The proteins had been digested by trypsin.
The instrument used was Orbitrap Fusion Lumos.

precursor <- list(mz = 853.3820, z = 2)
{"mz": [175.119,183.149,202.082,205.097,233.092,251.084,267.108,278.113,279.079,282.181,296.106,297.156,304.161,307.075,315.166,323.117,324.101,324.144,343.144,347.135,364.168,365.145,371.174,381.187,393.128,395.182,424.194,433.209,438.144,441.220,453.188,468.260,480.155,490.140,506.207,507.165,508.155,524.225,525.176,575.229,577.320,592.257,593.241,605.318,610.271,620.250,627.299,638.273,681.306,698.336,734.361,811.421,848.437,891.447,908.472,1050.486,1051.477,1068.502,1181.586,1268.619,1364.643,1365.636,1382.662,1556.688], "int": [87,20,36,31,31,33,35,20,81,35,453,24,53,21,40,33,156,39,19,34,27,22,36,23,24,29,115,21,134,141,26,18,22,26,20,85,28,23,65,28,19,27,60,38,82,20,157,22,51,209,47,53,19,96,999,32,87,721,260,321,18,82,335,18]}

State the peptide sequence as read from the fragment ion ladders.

Precursor neutral mass is 1704.749 Da (m/z 853.3820, charge state 2+).

Start at 19.018 (water plus a proton) and follow the y series from the C-terminus:
y1 175.119: +156.101 = R
y2 304.161: +129.042 = E
y3 441.220: +137.059 = H
y4 627.299: +186.079 = W
y5 698.336: +71.037 = A
y6 811.421: +113.085 = L/I
y7 908.472: +97.051 = P
y8 1068.502: +160.030 = C(+57.02)
y9 1181.586: +113.084 = L/I
y10 1268.619: +87.033 = S
y11 1382.662: +114.043 = N
Interval from the last y ion to the full peptide (MH+): 323.09 = a mass that would fit C(+57.02) + Y

The b series is read from the N-terminus and starts from a proton (1.007):
b2 324.101: +323.094 = a mass that would fit C(+57.02) + Y
b3 438.144: +114.043 = N
b4 525.176: +87.032 = S

Partial sequence: <323.094>NSLC(+57.02)PLAWHER. I and L are not distinguished.

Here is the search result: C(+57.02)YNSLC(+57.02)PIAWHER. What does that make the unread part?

323.094: C(+57.02)Y, 323.094 by calculation
The whole peptide comes to 1704.750 Da, against 1704.749 measured.

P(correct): 0.99
Ion assignments: 175.119 y1, 202.082 int NS, 267.108 int HE, 278.113 int YN, 282.181 int PIA, 296.106 a2, 297.156 int NSL-H2O, 304.161 y2, 315.166 int NSL, 324.101 b2, 324.144 int WH, 347.135 int YNS-H2O, 365.145 int YNS, 371.174 int LC(+57.02)P, 395.182 int AWH, 424.194 y3-NH3, 438.144 b3, 441.220 y3, 453.188 int WHE, 468.260 int PIAW, 507.165 b4-H2O, 524.225 int AWHE, 525.176 b4, 605.318 int PIAWH, 610.271 y4-NH3, 620.250 b5-H2O, 627.299 y4, 681.306 y5-NH3, 698.336 y5, 734.361 int PIAWHE, 811.421 y6, 891.447 y7-NH3, 908.472 y7, 1050.486 y8-H2O, 1051.477 y8-NH3, 1068.502 y8, 1181.586 y9, 1268.619 y10, 1364.643 y11-H2O, 1365.636 y11-NH3, 1382.662 y11